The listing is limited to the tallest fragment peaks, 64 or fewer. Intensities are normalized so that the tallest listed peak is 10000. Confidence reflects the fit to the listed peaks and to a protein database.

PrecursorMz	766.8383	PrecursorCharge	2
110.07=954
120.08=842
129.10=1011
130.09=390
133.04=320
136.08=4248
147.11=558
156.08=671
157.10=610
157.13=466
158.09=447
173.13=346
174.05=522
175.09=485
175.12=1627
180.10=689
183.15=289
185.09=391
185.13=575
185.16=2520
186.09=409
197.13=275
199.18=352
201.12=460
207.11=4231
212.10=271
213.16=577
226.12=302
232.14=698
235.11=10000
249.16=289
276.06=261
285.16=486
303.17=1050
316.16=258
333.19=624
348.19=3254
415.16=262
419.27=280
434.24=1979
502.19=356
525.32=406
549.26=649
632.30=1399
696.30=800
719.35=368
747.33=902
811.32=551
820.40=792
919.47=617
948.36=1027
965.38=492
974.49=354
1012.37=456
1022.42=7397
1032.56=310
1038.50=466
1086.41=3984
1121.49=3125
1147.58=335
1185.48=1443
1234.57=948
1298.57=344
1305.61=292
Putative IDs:
* YALVGW(+31.99)DM(+15.99)DTTGR (0.90)
Mods: dioxidation on W6 and oxidation on M8
Error: +0.5 ppm
Share of listed intensity explained: 77%
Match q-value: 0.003
Stretches of unproven order: Y1-A2, G5-W6
Fragment assignments:
* 175.12 = y1
* 232.14 = y2
* 333.19 = y3
* 434.24 = y4
* 549.26 = y5
* 696.30 = y6
* 811.32 = y7
* 1086.41 = y9
* 1185.48 = y10
* 1298.57 = y11
* 235.11 = b2
* 348.19 = b3
* 158.09 = y1-NH3
* 316.16 = y3-NH3
* 632.30 = y6-CH4SO
* 747.33 = y7-CH4SO
* 1012.37 = y8-NH3
* 1022.42 = y9-CH4SO
* 1121.49 = y10-CH4SO
* 1234.57 = y11-CH4SO
* 1305.61 = y12-CH4SO
* 207.11 = a2
* 129.10 = int(VG-CO)
* 157.10 = int(VG)
* 157.13 = int(AL-CO)
* 185.13 = int(AL)
* 185.16 = int(LV-CO)
* 213.16 = int(LV)
* 136.08 = immonium Y

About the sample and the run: The study covers Spodoptera frugiperda and Trichoplusia ni. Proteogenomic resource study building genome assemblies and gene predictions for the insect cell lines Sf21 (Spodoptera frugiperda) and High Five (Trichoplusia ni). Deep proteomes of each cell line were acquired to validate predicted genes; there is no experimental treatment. Conditions of this sample: strain: Sf21; material: cells; extract: tryptic peptides, high pH reversed-phase prefractionated; method: MaxQuant Andromeda peak list, HCD FTMS. The proteins had been digested by trypsin. Fragments with a clear isotope pattern were recalculated as singly charged ions.